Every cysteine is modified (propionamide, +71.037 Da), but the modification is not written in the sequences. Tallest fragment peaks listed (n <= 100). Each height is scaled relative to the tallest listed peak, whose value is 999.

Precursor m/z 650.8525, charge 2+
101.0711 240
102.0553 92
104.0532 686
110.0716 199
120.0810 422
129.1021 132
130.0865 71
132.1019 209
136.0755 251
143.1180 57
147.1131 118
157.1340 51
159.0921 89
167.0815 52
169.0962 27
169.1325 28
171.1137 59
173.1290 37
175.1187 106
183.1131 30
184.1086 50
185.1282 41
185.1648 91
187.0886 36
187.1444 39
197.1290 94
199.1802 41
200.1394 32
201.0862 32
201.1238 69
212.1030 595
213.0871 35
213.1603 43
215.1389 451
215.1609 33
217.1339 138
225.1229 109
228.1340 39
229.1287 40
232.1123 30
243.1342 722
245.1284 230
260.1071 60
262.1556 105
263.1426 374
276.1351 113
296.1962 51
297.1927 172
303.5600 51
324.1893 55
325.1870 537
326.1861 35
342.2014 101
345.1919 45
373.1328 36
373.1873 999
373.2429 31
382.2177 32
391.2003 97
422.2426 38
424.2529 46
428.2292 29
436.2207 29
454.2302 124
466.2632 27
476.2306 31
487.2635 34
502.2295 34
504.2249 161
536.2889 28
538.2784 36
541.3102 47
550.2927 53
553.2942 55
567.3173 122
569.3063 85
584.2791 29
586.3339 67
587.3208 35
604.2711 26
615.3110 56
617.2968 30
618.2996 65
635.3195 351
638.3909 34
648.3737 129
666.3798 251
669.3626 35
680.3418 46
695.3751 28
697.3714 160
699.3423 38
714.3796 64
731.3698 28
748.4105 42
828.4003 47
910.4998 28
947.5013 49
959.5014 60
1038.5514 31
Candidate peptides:
  ELVPNIPFQML | 0.99
Share of listed intensity explained: 56% | Bond coverage: 7 of 10 | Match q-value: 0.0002 | From protein: Pyruvate carboxylase, mitochondrial (PC, Q29RK2) | Position in protein: 632-642 | Taxon: Bos taurus | Precursor neutral mass: 1299.690 Da | Order not shown by the fragments: E1-L2, P4-N5, P7-F8
Peak labels: 132.1019 = y1; 263.1426 = y2; 391.2003 = y3; 635.3195 = y5; 748.4105 = y6; 959.5014 = y8; 243.1342 = b2; 342.2014 = b3; 553.2942 = b5; 666.3798 = b6; 910.4998 = b8; 1038.5514 = b9; 373.1873 = y3-H2O; 618.2996 = y5-NH3; 731.3698 = y6-NH3; 225.1229 = b2-H2O; 324.1893 = b3-H2O; 648.3737 = b6-H2O; 102.0553 = a1; 215.1389 = a2; 638.3909 = a6; 325.1870 = PNI internal; 424.2529 = LVPN internal; 504.2249 = PFQM internal; 569.3063 = PNIPF internal; 101.0711 = immonium Q; 104.0532 = immonium M; 120.0810 = immonium F

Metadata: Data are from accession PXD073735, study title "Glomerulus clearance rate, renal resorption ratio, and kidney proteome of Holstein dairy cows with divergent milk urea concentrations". Source organism: Bos taurus. The digesting enzyme was trypsin. What were the spectra measured on? Q Exactive HF.